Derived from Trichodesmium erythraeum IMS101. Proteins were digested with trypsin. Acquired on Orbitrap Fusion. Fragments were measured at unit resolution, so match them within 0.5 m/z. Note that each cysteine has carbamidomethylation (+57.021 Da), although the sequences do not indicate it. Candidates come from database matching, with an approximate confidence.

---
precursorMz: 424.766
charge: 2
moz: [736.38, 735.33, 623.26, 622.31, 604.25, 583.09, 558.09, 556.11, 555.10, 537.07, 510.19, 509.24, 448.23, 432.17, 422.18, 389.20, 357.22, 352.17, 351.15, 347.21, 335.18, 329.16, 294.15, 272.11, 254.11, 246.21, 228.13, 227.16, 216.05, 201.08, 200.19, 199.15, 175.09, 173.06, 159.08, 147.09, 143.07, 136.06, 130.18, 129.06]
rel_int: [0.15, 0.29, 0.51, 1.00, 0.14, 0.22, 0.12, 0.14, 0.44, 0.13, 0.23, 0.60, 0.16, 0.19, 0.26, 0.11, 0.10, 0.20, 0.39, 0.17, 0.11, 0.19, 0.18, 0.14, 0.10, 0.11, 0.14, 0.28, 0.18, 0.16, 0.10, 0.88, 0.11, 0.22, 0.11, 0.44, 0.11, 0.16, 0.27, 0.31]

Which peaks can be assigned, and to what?
147.09 y(1); 294.15 y(2); 351.15 y(3); 422.18 y(4); 509.24 y(5); 622.31 y(6); 735.33 y(7); 227.16 b(2); 129.06 y(1)-H2O; 199.15 a(2); 510.19 y(5) 13C; 623.26 y(6) 13C; 736.38 y(7) 13C

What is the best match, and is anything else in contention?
{"LLLSAGFK": "high, 99%"}